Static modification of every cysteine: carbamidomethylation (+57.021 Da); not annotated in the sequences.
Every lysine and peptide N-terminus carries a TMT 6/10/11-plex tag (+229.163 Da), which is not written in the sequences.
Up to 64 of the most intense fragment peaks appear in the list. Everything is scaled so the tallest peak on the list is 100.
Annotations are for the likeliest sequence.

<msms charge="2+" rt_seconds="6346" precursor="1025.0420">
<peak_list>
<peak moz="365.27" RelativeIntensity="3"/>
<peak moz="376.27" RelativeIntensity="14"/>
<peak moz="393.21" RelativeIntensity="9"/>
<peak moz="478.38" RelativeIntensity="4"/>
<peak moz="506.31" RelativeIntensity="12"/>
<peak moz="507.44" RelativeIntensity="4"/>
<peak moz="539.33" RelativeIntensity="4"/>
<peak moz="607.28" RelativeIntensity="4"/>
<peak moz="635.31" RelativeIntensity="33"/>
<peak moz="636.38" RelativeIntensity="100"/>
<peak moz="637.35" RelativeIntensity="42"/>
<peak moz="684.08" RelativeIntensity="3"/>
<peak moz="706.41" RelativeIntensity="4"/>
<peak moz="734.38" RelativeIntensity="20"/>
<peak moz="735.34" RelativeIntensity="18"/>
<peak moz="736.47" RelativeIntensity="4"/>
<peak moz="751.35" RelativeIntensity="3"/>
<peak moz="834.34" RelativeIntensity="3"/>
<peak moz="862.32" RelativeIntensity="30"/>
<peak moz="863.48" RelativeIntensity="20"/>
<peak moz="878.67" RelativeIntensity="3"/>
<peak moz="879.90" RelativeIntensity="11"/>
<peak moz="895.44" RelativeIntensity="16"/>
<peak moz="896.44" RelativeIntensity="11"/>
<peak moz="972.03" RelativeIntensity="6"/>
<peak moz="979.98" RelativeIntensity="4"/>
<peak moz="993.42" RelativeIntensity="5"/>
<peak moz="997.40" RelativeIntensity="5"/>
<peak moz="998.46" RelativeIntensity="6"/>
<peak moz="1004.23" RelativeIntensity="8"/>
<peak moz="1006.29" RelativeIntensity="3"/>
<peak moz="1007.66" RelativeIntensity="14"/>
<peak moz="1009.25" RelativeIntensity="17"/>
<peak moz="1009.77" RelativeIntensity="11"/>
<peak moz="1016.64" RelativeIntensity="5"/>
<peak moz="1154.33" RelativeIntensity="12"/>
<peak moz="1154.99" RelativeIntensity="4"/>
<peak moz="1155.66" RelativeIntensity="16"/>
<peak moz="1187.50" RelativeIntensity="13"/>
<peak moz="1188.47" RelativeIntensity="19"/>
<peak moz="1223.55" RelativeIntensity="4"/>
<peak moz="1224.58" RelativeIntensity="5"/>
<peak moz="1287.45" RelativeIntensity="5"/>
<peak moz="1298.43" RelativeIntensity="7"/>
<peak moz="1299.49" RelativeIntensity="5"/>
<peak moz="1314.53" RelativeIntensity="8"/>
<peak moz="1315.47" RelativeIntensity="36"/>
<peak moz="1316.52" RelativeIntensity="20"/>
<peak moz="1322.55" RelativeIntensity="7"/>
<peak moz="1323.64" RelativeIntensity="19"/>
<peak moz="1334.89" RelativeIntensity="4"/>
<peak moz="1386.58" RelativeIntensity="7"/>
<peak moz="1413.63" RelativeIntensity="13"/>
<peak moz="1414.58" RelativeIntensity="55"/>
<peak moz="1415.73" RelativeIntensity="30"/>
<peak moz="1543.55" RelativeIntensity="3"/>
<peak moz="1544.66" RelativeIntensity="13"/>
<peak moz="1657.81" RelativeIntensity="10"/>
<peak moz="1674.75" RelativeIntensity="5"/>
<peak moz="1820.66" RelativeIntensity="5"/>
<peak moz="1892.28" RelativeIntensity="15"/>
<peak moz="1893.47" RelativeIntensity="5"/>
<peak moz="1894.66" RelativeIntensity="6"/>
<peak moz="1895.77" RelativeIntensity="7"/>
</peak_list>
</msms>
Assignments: [(636.38, "y3"), (1414.58, "y9"), (637.35, "y3 isotope"), (1315.47, "y8"), (635.31, "b3"), (862.32, "b5"), (1415.73, "y9 isotope"), (1316.52, "y8 isotope"), (734.38, "b4"), (863.48, "b5 isotope"), (895.44, "y5"), (376.27, "y1"), (1413.63, "b9"), (1187.50, "y7"), (506.31, "b2"), (896.44, "y5 isotope"), (393.21, "b1"), (1314.53, "b8"), (478.38, "a2"), (539.33, "y2"), (507.44, "b2 isotope"), (607.28, "a3"), (706.41, "a4"), (834.34, "a5"), (365.27, "a1")]
Assignment: YLEVQYECVPYK
Assignment confidence: 0.99
Chemical formula: C90[13C]8H147N17[15N]2O26S | Theoretical neutral mass: 2048.0694 Da | Error: +0.0 ppm | Matched intensity: 62% | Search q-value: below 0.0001 | Species: Mus musculus | Precursor neutral mass: 2048.069 Da

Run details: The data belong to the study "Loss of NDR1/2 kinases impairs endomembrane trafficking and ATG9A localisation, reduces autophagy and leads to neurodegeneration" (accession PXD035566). Material from Mus musculus was analysed. Experimental condition: strain: C57BL/6J background; material: hippocampus; time: postnatal day 20; extract: total proteome (phospho-enrichment flow-through), high-pH reversed-phase fraction; tmt mix: 5 control and 5 Ndr1/2 double knockout hippocampi; fraction: high-pH fraction 4. Digestion protease: trypsin. Data were collected with CID fragmentation on Orbitrap Eclipse. Fragment m/z values are accurate only to about 0.5.